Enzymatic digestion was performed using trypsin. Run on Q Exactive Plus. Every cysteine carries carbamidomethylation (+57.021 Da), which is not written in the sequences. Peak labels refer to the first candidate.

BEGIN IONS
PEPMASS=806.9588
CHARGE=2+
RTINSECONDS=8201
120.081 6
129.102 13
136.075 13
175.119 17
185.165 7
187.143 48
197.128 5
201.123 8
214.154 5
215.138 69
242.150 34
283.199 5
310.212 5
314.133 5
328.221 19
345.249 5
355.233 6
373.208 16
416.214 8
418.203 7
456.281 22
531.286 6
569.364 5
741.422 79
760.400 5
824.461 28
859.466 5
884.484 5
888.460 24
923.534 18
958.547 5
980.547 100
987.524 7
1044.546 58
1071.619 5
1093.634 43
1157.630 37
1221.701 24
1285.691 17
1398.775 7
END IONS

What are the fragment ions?
175.119 = y1 | 187.143 = a2 | 197.128 = b2-H2O | 214.154 = int. LQ-CO | 215.138 = b2 | 242.150 = int. LQ | 310.212 = b3-H2O | 328.221 = b3 | 355.233 = int. LLQ | 418.203 = y3 | 456.281 = b4 | 531.286 = y4 | 569.364 = b5 | 741.422 = y6 | 824.461 = y7-CH4SO | 888.460 = y7 | 923.534 = y8-CH4SO | 980.547 = y9-CH4SO | 987.524 = y8 | 1044.546 = y9 | 1093.634 = y10-CH4SO | 1157.630 = y10 | 1285.691 = y11 | 1398.775 = y12

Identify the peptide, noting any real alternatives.
TLLQIGVM(ox)PLLNER, probability 99%

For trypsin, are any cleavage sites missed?
No site was missed.

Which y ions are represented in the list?
y1, y3, y4, y6, y7, y8, y9, y10, y11 and y12.